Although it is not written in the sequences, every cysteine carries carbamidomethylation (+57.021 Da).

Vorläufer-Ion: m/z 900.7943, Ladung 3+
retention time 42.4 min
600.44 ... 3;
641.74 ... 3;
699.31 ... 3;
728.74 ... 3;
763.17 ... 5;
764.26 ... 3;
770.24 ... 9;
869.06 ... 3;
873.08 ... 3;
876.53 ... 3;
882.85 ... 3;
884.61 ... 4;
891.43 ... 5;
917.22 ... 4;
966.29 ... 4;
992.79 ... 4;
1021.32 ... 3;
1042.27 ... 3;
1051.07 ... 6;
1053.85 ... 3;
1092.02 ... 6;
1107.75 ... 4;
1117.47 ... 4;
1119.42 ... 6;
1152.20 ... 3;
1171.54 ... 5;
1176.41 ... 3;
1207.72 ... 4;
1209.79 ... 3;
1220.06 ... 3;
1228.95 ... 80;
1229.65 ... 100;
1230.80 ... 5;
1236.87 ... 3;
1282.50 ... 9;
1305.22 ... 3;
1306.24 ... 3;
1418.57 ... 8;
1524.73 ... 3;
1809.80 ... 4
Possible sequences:
1) ARSEALAAFGSDEIYVEKYIQDPK 99%
Formula: C121H186N30O40
Calculated monoisotopic mass: 2699.3443 Da
Explained intensity: 48%
Residues the ladder does not order: A1-R2, S3-A7, G10-D12, E13-I14, V16-E17, I20-Q21, P23-K24
Peaks accounted for:
* 1228.95 = b22++
* 1282.50 = y10
* 770.24 = b8
* 1418.57 = b14
* 1119.42 = y9
* 1051.07 = b19++
* 1171.54 = b21++
* 891.43 = y7
* 763.17 = y6
* 1809.80 = b17
* 917.22 = b9
* 1220.06 = b22-H2O++
* 699.31 = b7
* 641.74 = y10++
* 1176.41 = b12
* 1524.73 = y12
* 764.26 = y6 13C
* 1236.87 = y22++

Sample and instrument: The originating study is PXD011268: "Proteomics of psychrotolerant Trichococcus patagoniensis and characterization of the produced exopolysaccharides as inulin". The sample under study is from Trichococcus patagoniensis. Sample details: strain: DSM 18806T; material: cells; treatment: growth at 30 °C; extract: French press lysate, in-gel tryptic digest; fraction: gel slice a. The proteins had been digested by trypsin. Acquisition details: instrument LTQ Orbitrap, fragmentation CID. The fragment scans are low resolution (about ±0.5 m/z).